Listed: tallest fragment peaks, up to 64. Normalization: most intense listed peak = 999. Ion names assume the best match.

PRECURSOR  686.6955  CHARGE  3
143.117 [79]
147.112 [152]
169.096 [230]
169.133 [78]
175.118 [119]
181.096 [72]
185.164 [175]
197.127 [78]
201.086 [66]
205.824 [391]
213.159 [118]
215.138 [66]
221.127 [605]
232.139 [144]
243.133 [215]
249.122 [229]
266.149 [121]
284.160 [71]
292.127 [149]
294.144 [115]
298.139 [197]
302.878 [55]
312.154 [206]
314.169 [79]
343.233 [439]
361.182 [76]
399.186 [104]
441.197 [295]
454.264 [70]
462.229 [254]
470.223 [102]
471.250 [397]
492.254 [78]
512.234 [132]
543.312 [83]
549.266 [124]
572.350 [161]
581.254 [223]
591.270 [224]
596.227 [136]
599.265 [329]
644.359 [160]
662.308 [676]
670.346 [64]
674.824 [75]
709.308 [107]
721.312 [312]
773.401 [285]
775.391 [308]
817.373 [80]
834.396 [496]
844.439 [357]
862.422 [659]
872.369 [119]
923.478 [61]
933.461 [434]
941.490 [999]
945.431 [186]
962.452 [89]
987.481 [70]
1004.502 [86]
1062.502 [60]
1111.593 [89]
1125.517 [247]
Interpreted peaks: y1+ +K (147.112), y3+ +PV (343.233), y5+ +AE (543.312), y6+ +T (644.359), y7+ +E (773.401), y8+ +A (844.439), y9+ +P (941.490), y9++ (471.250), y11+ +GL (1111.593), b2+ +VL (213.159), b8+ (834.396), b10+ +IG (1004.502), y4-H2O+ (454.264), y6-NH3++ (314.169), b8-NH3+ (817.373), b10-NH3+ (987.481), a2+ (185.164), internal-PAE (298.139), internal-PAET (399.186), internal-PAETA (470.223), internal-PAETAE (599.265)
Candidate peptides:
- VLASNEYGIGLPAETAEPVK [0.99]
Modified residues: none; Elemental formula: C92H148N22O31; Calculated mass: 2057.0681 Da; Precursor mass error: -1.7 ppm; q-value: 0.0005; From protein: Titin (Ttn, A2ASS6); Protein positions: 27061-27080; Protein's organism: Mus musculus; Measured neutral mass: 2057.065 Da; Stretches of unproven order: V1-L2, A3-G8, A16-E17, P18-V19

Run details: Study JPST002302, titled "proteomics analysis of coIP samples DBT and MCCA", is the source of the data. Biological source: Mus musculus. Experimental condition: treatment: anti-DBT antibody pull-down. Cleaved with trypsin. The instrument in this experiment was Q Exactive; ions were fragmented by HCD.